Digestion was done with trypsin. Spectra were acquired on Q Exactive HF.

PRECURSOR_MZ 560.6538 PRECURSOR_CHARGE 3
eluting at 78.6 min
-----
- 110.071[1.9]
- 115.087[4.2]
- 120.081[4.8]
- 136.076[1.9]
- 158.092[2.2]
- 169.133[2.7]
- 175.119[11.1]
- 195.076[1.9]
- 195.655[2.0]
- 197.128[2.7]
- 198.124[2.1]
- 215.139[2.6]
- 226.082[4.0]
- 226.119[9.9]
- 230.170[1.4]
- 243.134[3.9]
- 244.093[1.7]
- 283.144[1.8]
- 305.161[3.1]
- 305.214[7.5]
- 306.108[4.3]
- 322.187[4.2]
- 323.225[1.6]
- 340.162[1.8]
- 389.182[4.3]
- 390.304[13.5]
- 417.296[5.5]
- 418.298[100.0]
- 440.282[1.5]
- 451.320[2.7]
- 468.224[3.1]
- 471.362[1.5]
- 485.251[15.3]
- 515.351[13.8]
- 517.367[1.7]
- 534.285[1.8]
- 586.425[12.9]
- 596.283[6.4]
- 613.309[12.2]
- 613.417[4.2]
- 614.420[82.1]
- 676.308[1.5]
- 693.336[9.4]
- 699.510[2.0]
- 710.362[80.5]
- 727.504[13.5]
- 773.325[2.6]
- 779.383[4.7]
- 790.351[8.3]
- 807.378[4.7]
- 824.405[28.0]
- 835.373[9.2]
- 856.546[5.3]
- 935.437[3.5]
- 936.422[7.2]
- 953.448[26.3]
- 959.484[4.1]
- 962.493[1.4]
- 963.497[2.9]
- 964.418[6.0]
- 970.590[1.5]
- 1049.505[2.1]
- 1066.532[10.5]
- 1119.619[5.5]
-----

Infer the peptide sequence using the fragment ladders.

The neutral mass calculated from the precursor m/z 560.6538 and charge 3+ is 1678.940 Da.

y fragments, read from the C-terminus, starting with one water and one proton (19.018):
y1 175.119: +156.101 = R
y2 322.187: +147.068 = F
y3 485.251: +163.064 = Y
y4 613.309: +128.058 = Q
y5 710.362: +97.053 = P
y6 824.405: +114.043 = N
y7 953.448: +129.043 = E
y8 1066.532: +113.084 = L/I
From the last y ion to the intact peptide (MH+): 613.41 = a gap (residues unknown)

We read the b series from the N-terminus, starting from a proton (1.007):
b1 418.298: +417.291 = L/I with the terminal +304.21
b2 515.351: +97.053 = P
b3 614.420: +99.069 = V
b4 727.504: +113.084 = L/I
b5 856.546: +129.042 = E
b6 970.590: +114.044 = N

The matching sequence is (+304.21)-IPVIENPQYFR, which has a calculated mass of 1678.937 Da. The masses do not tell L from I, so that choice is not read from the ladders.

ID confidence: 99%
Peak annotations:
120.081  imm F
136.076  imm Y
158.092  y1-NH3
169.133  int PV-CO
175.119  y1
197.128  int PV
198.124  int PQ-CO
215.139  int IE-CO
226.082  int EN-H2O
226.119  int PQ
243.134  int IE
244.093  int EN
305.161  y2-NH3
305.214  whole tag
322.187  y2
340.162  int NPQ
389.182  int PQY
390.304  a1
418.298  b1
468.224  y3-NH3
485.251  y3
515.351  b2
586.425  a3
596.283  y4-NH3
613.309  y4
614.420  b3
693.336  y5-NH3
699.510  a4
710.362  y5
727.504  b4
807.378  y6-NH3
824.405  y6
856.546  b5
935.437  y7-H2O
936.422  y7-NH3
953.448  y7
970.590  b6
1049.505  y8-NH3
1066.532  y8